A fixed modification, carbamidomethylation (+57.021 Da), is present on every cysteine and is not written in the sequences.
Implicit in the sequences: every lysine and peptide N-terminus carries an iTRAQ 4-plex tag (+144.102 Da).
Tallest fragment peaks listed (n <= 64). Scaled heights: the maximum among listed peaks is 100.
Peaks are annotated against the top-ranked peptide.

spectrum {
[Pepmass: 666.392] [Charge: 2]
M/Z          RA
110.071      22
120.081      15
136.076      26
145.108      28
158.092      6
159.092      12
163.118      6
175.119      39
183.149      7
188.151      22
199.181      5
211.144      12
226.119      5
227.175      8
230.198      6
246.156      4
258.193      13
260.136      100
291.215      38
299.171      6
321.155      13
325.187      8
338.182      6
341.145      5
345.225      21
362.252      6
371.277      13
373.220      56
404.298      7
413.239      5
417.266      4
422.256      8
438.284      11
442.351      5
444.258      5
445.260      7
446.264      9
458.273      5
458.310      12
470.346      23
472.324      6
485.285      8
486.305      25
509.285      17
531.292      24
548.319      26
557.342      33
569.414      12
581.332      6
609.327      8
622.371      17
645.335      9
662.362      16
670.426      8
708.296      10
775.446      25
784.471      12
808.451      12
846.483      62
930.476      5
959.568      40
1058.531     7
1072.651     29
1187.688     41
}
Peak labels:
m/z 260.136: b1
m/z 846.483: y7
m/z 373.220: b2
m/z 959.568: y8
m/z 175.119: y1
m/z 557.342: b4
m/z 1072.651: y9
m/z 145.108: tag ion
m/z 548.319: y4
m/z 136.076: Y immonium
m/z 486.305: b3
m/z 775.446: y6
m/z 531.292: y4-NH3
m/z 345.225: a2
m/z 662.362: y5
m/z 321.155: y2-NH3
m/z 211.144: int(PL)
m/z 784.471: b6
m/z 458.310: a3
m/z 645.335: y5-NH3
m/z 325.187: int(LNP)
m/z 227.175: int(II)
m/z 670.426: b5
m/z 183.149: int(PL-CO)
m/z 158.092: y1-NH3
m/z 299.171: int(ALN)
m/z 338.182: y2
m/z 199.181: int(II-CO)
Proposed sequence: DIIALNPLYR (almost certain)
PTMs: only the fixed ones
Elemental formula: C59[13C]3H102N15[15N]O16
Protein match: Lon protease homolog, mitochondrial (Lonp1, Q8CGK3)
Position in protein: 291-300
Neutral mass: 1330.769 Da
Order taken from the database: P7-L8

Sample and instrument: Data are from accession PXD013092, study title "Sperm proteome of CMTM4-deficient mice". Sampled organism(s): Mus musculus. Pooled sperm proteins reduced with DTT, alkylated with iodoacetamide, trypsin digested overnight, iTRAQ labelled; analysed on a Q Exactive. Sample conditions: material: sperm; itraq mix: Cmtm4 knockout and wild type. The peptides result from digestion with trypsin. These spectra were measured on Q Exactive.